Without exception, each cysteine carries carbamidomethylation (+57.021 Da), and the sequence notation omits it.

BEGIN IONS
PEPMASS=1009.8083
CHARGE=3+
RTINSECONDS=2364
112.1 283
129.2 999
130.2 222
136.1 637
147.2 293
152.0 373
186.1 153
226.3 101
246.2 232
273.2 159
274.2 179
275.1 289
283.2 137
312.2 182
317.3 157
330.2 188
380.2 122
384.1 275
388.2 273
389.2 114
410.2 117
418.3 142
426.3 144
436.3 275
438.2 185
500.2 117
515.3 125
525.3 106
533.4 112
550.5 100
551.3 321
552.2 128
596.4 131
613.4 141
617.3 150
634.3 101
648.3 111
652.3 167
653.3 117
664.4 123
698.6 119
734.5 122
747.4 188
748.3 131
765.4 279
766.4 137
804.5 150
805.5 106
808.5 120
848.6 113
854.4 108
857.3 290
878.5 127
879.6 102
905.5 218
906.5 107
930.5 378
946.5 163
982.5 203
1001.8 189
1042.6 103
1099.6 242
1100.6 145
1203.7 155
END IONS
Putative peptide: SGKYDTIICNYPNGDMVGHTGVMEAAVK
Conf.: near certain
Mods: only the fixed ones
Formula: C129H203N35O43S3
Error: +3.1 ppm
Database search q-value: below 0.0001
Observed mass: 3026.403 Da
Fragment matches: 129.2 = y1-H2O, 136.1 = immonium Y, 147.2 = y1, 246.2 = y2, 273.2 = b3, 317.3 = y3, 388.2 = y4, 418.3 = b4-H2O, 436.3 = b4, 550.5 = y11++, 551.3 = b5, 552.2 = b5 isotope, 634.3 = b6-H2O, 648.3 = y6, 652.3 = b6, 747.4 = y7, 765.4 = b7, 766.4 = b7 isotope, 804.5 = y8, 808.5 = y16++, 857.3 = y17++, 878.5 = b8, 905.5 = y9, 906.5 = y9 isotope, 1042.6 = y10, 1099.6 = y11, 1100.6 = y11 isotope

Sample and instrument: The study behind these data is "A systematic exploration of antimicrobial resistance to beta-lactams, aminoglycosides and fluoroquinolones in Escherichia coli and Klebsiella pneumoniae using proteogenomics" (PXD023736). Source species: Escherichia coli. Peptides were generated by digestion with trypsin. For these measurements the instrument was Orbitrap Fusion Lumos and fragmentation was done by HCD. Low-resolution MS/MS; allow 0.5 m/z on fragment masses.